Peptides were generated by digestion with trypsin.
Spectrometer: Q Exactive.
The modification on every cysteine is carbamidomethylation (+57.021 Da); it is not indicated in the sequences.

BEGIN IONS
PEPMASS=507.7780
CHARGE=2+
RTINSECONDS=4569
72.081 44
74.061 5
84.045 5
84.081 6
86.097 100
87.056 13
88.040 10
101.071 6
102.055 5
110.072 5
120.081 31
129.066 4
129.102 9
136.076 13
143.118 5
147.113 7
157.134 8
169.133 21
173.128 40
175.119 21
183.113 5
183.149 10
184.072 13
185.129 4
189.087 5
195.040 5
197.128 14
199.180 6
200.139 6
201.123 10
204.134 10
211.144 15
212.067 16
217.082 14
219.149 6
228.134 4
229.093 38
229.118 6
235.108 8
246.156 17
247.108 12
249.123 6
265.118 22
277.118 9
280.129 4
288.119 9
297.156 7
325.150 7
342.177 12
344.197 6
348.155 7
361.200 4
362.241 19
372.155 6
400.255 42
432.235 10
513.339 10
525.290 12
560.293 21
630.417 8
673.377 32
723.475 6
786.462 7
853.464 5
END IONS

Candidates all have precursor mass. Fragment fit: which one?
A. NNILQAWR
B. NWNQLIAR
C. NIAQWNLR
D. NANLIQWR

NNILQAWR, labeled A. Matched b and y ions: 8 for A, 2 for B, 2 for C and 2 for D.

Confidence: very high, 99%
Explained peaks: 84.045 = Imm-Q-NH3 | 86.097 = Imm-L/I | 87.056 = a1 | 101.071 = Imm-Q | 175.119 = y1 | 212.067 = b2-NH3 | 229.093 = b2 | 325.150 = b3-NH3 | 342.177 = b3 | 361.200 = y2 | 432.235 = y3 | 560.293 = y4 | 673.377 = y5 | 786.462 = y6